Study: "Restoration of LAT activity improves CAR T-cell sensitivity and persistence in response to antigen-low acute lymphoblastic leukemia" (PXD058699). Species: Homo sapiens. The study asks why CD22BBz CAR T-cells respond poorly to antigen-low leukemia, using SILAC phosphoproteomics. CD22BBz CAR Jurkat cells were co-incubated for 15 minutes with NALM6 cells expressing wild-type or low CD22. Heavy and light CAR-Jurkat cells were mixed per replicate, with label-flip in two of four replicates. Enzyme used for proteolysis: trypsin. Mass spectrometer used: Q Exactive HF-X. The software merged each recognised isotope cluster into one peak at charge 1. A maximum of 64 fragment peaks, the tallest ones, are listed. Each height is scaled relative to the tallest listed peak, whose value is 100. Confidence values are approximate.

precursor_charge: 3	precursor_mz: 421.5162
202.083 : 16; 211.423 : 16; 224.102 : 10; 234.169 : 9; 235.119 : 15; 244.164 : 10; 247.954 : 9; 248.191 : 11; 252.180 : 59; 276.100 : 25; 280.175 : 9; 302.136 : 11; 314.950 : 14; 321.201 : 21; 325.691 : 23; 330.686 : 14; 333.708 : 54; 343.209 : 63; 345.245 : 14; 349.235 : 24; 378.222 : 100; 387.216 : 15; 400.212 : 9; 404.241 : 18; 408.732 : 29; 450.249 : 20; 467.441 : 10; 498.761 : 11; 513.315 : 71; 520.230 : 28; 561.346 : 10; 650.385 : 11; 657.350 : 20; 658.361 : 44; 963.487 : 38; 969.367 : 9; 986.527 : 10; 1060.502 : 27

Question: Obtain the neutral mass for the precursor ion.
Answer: The expression (m/z − 1.00728) × 3 evaluates to 1261.527 Da.

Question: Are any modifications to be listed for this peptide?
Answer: Yes, it is modified: oxidation on M3 and phosphorylation on S4.

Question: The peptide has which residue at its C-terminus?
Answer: Arginine, written R.

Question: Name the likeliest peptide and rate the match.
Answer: SNM[Oxidation]S[Phospho]PHGLPAR, almost certain, 99%

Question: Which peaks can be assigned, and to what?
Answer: 343.209 is y3 | 513.315 is y5 | 650.385 is y6 | 325.691 is y6++ | 202.083 is b2 | 408.732 is y8-H3PO4++ | 963.487 is y9-H3PO4

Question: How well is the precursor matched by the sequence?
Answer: Taking 421.5164 as the calculated m/z, the error equals -0.6 ppm.

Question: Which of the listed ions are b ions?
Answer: b2.